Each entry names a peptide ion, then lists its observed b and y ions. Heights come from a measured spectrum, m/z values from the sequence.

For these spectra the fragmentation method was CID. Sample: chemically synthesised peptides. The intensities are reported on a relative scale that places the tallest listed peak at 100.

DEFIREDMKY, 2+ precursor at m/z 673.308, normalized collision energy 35
(245.077,10) "b2",(310.176,25) "y2",(343.147,1) "y5^2",(392.145,9) "b3",(441.217,36) "y3"
(453.204,2) "b7^2",(477.739,4) "y7^2",(505.229,3) "b4",(518.724,6) "b8^2",(551.273,19) "y8^2"
(556.244,5) "y4",(582.771,90) "b9^2",(615.795,29) "y9^2",(661.330,14) "b5",(685.286,2) "y5"
(790.373,12) "b6",(841.387,8) "y6",(905.400,93) "b7",(954.471,6) "y7",(1036.440,100) "b8"
(1101.540,5) "y8",(1164.535,25) "b9"

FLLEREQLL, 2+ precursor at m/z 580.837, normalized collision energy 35
(245.186,12) "y2",(261.160,24) "b2",(329.698,2) "y5^2",(373.245,2) "y3",(374.244,6) "b3"
(394.219,1) "y6^2",(450.761,25) "y7^2",(458.748,28) "b7^2",(503.286,5) "b4",(507.303,27) "y8^2"
(515.290,100) "b8^2",(658.388,11) "y5",(659.388,11) "b5",(787.431,22) "y6",(788.430,13) "b6"
(900.515,60) "y7",(916.489,40) "b7",(1013.599,2) "y8",(1029.573,9) "b8"

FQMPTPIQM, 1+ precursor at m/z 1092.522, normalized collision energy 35
(407.175,2) "b3",(488.254,47) "y4",(589.301,4) "y5",(605.275,6) "b5",(686.354,100) "y6"
(815.412,44) "b7",(817.395,61) "y7",(943.471,43) "b8"

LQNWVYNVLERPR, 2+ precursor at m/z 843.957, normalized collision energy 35
(242.150,10) "b2",(272.172,49) "y2",(356.193,31) "b3",(385.238,6) "y6^2",(428.273,100) "y3"
(442.259,4) "y7^2",(523.791,14) "y8^2",(542.272,29) "b4",(557.315,20) "y4",(573.325,20) "y9^2"
(641.341,22) "b5",(666.365,45) "y10^2",(670.399,35) "y5",(708.375,12) "b11^2",(723.386,82) "y11^2"
(756.902,8) "b12^2",(769.468,33) "y6",(787.415,55) "y12^2",(804.404,25) "b6",(883.511,37) "y7"
(918.447,8) "b7",(1017.515,20) "b8",(1046.574,73) "y8",(1130.599,24) "b9",(1145.643,27) "y9"
(1259.642,16) "b10",(1331.722,6) "y10",(1415.743,61) "b11",(1445.765,14) "y11",(1512.796,18) "b12"

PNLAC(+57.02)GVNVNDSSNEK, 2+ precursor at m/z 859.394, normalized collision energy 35
(325.187,18) "b3",(390.198,3) "y3",(396.224,14) "b4",(477.230,8) "y4",(556.255,12) "b5"
(564.262,41) "y5",(613.276,6) "b6",(661.786,7) "y12^2",(679.289,16) "y6",(697.304,2) "y13^2"
(712.345,31) "b7",(753.846,6) "y14^2",(793.332,61) "y7",(810.868,3) "y15^2",(826.388,14) "b8"
(892.401,25) "y8",(925.456,25) "b9",(1006.444,100) "y9",(1039.499,8) "b10",(1105.512,13) "y10"
(1154.526,36) "b11",(1162.533,68) "y11",(1241.558,2) "b12",(1322.564,71) "y12",(1328.590,3) "b13"
(1393.601,40) "y13",(1442.633,3) "b14",(1506.685,15) "y14",(1571.675,5) "b15"

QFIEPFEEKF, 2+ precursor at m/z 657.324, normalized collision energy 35
(276.134,11) "b2",(294.181,14) "y2",(389.218,7) "b3",(398.697,3) "y6^2",(423.224,10) "y3"
(463.219,6) "y7^2",(518.261,16) "b4",(519.761,8) "y8^2",(552.266,12) "y4",(574.785,33) "b9^2"
(593.295,3) "y9^2",(615.314,5) "b5",(699.335,3) "y5",(762.382,2) "b6",(796.388,100) "y6"
(891.425,4) "b7",(925.430,31) "y7",(1020.467,6) "b8",(1038.514,25) "y8",(1148.562,3) "b9"

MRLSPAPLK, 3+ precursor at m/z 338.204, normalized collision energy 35
(130.602,2) "y2^2",(147.113,4) "y1",(179.128,13) "y3^2",(201.120,2) "b3^2",(244.636,22) "b4^2"
(260.197,3) "y2",(263.173,48) "y5^2",(288.149,1) "b2",(293.163,30) "b5^2",(306.689,3) "y6^2"
(328.681,100) "b6^2",(357.250,88) "y3",(363.231,1) "y7^2",(377.207,5) "b7^2",(401.233,5) "b3"
(428.287,21) "y4",(433.749,11) "b8^2",(441.282,11) "y8^2",(488.265,20) "b4",(525.340,21) "y5"
(656.355,4) "b6"

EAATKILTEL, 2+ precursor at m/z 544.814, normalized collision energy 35
(201.087,10) "b2",(251.137,2) "b5^2",(261.145,27) "y2",(272.124,8) "b3",(307.679,2) "b6^2"
(362.192,100) "y3",(364.221,3) "b7^2",(373.172,11) "b4",(409.255,32) "y7^2",(414.745,8) "b8^2"
(444.774,13) "y8^2",(475.276,38) "y4",(479.266,25) "b9^2",(480.292,8) "y9^2",(501.267,22) "b5"
(588.360,36) "y5",(614.351,16) "b6",(716.455,33) "y6",(727.435,33) "b7",(817.503,21) "y7"
(828.483,19) "b8",(888.540,19) "y8",(957.525,10) "b9"

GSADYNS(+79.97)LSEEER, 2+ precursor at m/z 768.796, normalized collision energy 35
(304.162,22) "y2",(331.125,11) "b4",(381.685,2) "y6^2",(433.204,26) "y3",(494.188,23) "b5"
(562.247,37) "y4",(603.737,8) "y9^2",(608.231,17) "b6",(649.279,100) "y5",(661.251,27) "y10^2"
(696.769,17) "y11^2",(740.285,19) "y12^2",(762.363,16) "y6",(929.361,25) "y7",(975.346,3) "b9"
(1043.404,34) "y8",(1104.388,5) "b10",(1206.467,15) "y9",(1233.431,5) "b11",(1321.494,6) "y10"
(1362.473,12) "b12"

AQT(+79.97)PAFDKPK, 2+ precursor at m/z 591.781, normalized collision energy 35
(200.103,16) "b2",(244.166,16) "y2",(353.200,2) "y6^2",(372.261,16) "y3",(381.117,36) "b3"
(401.727,7) "y7^2",(470.202,5) "b8^2",(478.170,8) "b4",(487.287,10) "y4",(492.234,10) "y8^2"
(518.729,9) "b9^2",(549.207,14) "b5",(556.263,8) "y9^2",(634.356,13) "y5",(696.275,6) "b6"
(705.393,3) "y6",(802.446,100) "y7",(811.302,11) "b7",(939.397,15) "b8",(983.460,7) "y8"
(1036.450,4) "b9"

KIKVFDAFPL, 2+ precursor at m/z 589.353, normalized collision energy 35
(229.155,47) "y2",(370.281,2) "b3",(376.223,5) "y3",(469.350,3) "b4",(475.279,2) "b8^2"
(523.805,17) "b9^2",(562.287,2) "y5",(616.418,4) "b5",(709.356,2) "y6",(731.445,4) "b6"
(802.482,8) "b7",(936.519,3) "y8",(949.551,100) "b8",(1049.603,4) "y9"

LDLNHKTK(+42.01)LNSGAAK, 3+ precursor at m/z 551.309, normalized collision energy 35
(218.150,5) "y2",(229.118,12) "b2",(330.687,1) "y7^2",(342.202,4) "b3",(346.208,5) "y4"
(411.727,7) "b7^2",(415.740,4) "y8^2",(433.241,10) "y5",(456.245,4) "b4",(466.264,14) "y9^2"
(496.780,23) "b8^2",(530.311,45) "y10^2",(547.283,4) "y6",(593.304,10) "b5",(598.841,53) "y11^2"
(610.343,3) "b10^2",(653.859,5) "b11^2",(655.862,75) "y12^2",(660.367,34) "y7",(682.370,5) "b12^2"
(712.404,100) "y13^2",(717.889,10) "b13^2",(721.399,10) "b6",(753.407,32) "b14^2",(769.918,68) "y14^2"
(822.447,1) "b7",(830.473,10) "y8",(931.521,14) "y9",(1059.616,3) "y10"

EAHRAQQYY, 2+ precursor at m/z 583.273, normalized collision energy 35
(182.081,6) "y1",(338.146,6) "b3",(345.145,38) "y2",(347.175,2) "b6^2",(411.204,36) "b7^2"
(414.704,2) "y6^2",(473.203,9) "y3",(483.233,75) "y7^2",(492.736,100) "b8^2",(494.247,8) "b4"
(518.752,9) "y8^2",(565.284,74) "b5",(672.299,4) "y5",(693.343,17) "b6",(821.401,23) "b7"
(828.400,11) "y6",(984.465,6) "b8"

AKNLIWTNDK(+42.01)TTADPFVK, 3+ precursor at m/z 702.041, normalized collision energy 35
(389.211,1) "y7^2",(427.266,4) "b4",(439.735,2) "y8^2",(490.302,22) "y4",(524.787,4) "y9^2"
(528.777,1) "b9^2",(540.350,32) "b5",(582.301,3) "y10^2",(605.329,19) "y5",(613.830,20) "b10^2"
(639.322,5) "y11^2",(664.354,19) "b11^2",(676.366,15) "y6",(689.846,100) "y12^2",(714.878,2) "b12^2"
(726.430,17) "b6",(750.396,5) "b13^2",(777.414,27) "y7",(782.886,63) "y13^2",(807.910,15) "b14^2"
(827.477,4) "b7",(839.428,7) "y14^2",(878.462,27) "y8",(895.970,1) "y15^2",(929.970,2) "b16^2"
(941.520,2) "b8",(952.991,2) "y16^2",(979.505,14) "b17^2",(1048.567,2) "y9",(1056.547,3) "b9"
(1226.653,2) "b10"